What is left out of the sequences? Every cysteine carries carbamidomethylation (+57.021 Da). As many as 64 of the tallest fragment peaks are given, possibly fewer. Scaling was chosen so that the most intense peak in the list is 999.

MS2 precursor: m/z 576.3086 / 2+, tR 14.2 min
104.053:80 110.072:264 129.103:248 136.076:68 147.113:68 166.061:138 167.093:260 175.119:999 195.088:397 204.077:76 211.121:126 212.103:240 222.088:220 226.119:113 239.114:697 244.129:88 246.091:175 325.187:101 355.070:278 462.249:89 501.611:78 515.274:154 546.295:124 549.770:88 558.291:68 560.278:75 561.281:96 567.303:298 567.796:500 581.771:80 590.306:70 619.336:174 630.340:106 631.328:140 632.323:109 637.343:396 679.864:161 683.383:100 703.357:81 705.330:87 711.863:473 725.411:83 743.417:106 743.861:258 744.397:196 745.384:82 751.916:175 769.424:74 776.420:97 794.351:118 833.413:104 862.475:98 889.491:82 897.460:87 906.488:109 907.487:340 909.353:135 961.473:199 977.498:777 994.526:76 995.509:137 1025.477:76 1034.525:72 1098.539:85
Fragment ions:
* 175.12 = y1 +R
* 637.34 = y5
* 246.09 = b2 +MN
* 515.27 = b4 +IR
* 725.41 = b6 +PL
* 862.48 = b7 +H
* 977.50 = b8 +D
* 619.34 = y5-H2O
* 776.42 = y6-NH3
* 889.49 = y7-NH3
* 567.30 = parent-H2O++
* 567.80 = parent-NH3++
* 104.05 = imm. M
* 110.07 = imm. H
Candidates, best first:
- MNIRPLHDR | confident
Elemental formula: C48H82N18O13S; Precursor mass error: -0.3 ppm; Explained intensity: 36%; Cleavages seen: 5 of 8; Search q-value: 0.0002; Protein match: Co-chaperonin GroES 1 (groES1, Q9KNR6); Residues: 1-9; Residues the ladder does not order: M1-N2, I3-R4, P5-L6

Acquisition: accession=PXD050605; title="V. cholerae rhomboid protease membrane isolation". Sample origin: Vibrio cholerae O1 biovar El Tor str. N16961. Membrane fractions of Vibrio cholerae wild type, a glpG deletion mutant and an rssP insertion mutant were compared by label-free proteomics. The aim was to find proteins that need the rhomboid proteases GlpG or RssP for membrane localization. Cleaved with trypsin. Instrument: Orbitrap Fusion Lumos.